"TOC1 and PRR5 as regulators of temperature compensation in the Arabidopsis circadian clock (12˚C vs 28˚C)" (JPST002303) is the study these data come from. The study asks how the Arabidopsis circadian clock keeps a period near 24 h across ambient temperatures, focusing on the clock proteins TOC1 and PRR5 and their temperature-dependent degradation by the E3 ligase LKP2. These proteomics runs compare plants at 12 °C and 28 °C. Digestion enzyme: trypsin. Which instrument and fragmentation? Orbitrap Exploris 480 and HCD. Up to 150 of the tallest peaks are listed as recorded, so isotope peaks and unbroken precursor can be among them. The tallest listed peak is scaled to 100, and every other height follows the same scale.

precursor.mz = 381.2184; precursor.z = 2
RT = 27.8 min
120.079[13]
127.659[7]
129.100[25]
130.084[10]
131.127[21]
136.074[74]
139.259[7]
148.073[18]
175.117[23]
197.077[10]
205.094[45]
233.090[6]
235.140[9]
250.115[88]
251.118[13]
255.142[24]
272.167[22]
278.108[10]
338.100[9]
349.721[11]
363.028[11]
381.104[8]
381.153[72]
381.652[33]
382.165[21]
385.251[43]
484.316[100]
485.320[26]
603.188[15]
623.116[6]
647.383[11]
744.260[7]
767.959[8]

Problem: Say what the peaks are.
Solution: y(1) +R 175.12, y(2) +P 272.17, y(3) +I 385.25, y(4) +V 484.32, y(5) +Y 647.38, b(3) +GGY 278.11, y(2)-NH3 255.14, a(3) 250.12, imm(Y) 136.07, a(3) isotope 251.12, y(4) isotope 485.32

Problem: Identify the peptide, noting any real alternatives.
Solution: GGYVIPR, probability 0.99

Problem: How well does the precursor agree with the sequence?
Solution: That is an error of -1.2 ppm, since the calculated m/z is 381.2189.

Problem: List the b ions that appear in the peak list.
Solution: b3.

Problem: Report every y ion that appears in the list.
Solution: y1, y2, y3, y4 and y5.

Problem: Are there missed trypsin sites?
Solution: None were missed.